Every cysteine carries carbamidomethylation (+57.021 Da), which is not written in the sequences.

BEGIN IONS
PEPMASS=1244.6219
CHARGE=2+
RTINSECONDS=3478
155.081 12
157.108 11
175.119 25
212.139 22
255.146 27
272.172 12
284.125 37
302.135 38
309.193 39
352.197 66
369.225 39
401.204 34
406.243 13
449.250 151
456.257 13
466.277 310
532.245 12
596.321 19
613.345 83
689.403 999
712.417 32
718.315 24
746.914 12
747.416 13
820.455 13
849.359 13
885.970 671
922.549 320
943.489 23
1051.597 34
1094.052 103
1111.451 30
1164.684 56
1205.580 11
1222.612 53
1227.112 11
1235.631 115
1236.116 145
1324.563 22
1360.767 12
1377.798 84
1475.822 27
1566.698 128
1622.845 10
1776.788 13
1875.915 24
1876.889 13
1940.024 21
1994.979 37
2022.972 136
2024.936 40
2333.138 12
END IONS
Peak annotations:
mz,ion
175.119,y_1
272.172,y_2
369.225,y_3
466.277,y_4
613.345,y_5
712.417,y_6
922.549,y_8
1051.597,y_9
1164.684,y_10
1377.798,y_12
689.403,y_12²⁺
746.914,y_13²⁺
820.455,y_14²⁺
885.970,y_15²⁺
943.489,y_16²⁺
1094.052,y_19²⁺
302.135,b_3
401.204,b_4
532.245,b_5
718.315,b_7
849.359,b_8
1111.451,b_10
1324.563,b_12
1566.698,b_14
1875.915,b_17
2022.972,b_18
157.108,y_1-H2O
255.146,y_2-NH3
352.197,y_3-NH3
449.250,y_4-NH3
596.321,y_5-NH3
1360.767,y_12-NH3
1475.822,y_13-NH3
1622.845,y_14-NH3
155.081,b_2-H2O
284.125,b_3-H2O
1994.979,a_18
1235.631,precursor-H2O²⁺
1236.116,precursor-NH3²⁺
456.257,int(GRLE)
747.416,y_13²⁺ M+1
Leading candidate: ATEVMADMFDGRLEPIVFPPPR - 99%
Mods: none | Calculated monoisotopic mass: 2487.2290 Da | Error: +0.1 ppm | Explained intensity: 94% | Cleavages seen: 17 of 21 | Protein match: Testis-specific Y-encoded-like protein 6 (TSPYL6, Q8N831) | Position in protein: 32-53 | Taxon: Homo sapiens | Residues the ladder does not order: A1-E3, G11-R12, P15-I16

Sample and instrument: organism=Homo sapiens. The peptides come from proteins digested with trypsin. Which fragmentation method? HCD.